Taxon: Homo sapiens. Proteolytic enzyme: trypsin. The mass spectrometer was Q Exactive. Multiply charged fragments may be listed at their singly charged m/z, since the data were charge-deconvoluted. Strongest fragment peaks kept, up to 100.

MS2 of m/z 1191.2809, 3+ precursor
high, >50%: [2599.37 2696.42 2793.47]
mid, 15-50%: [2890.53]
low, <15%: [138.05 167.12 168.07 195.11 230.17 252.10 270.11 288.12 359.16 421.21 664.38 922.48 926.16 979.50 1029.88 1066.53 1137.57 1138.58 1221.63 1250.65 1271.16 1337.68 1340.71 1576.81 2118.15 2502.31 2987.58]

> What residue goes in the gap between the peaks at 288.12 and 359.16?
The spacing comes out at 71.04. That corresponds to alanine (A), residue mass 71.04.

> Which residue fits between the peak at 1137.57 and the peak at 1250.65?
The separation is 113.08, consistent with leucine or isoleucine (L/I) at residue mass 113.08.

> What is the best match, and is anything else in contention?
1. (ac)-SSAAEPPPPPPPESAPSK(tmt)PAASIASGGSNSSNK(tmt) (0.99)

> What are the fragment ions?
- y4, 664.38
- y7, 922.48
- y8, 979.50
- y9, 1066.53
- y10, 1137.57
- y11, 1250.65
- y12, 1337.68
- y15, 1576.81
- y18, 2118.15
- y22, 2502.31
- y23, 2599.37
- y24, 2696.42
- y25, 2793.47
- y26, 2890.53
- y27, 2987.58
- b3, 288.12
- b4, 359.16
- b3-H2O, 270.11
- internal PP-CO, 167.12
- internal PP, 195.11
- internal EPPP, 421.21
- tag ion, 230.17

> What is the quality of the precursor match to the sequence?
Calculation gives m/z 1191.2809, hence an error of 0.0 ppm.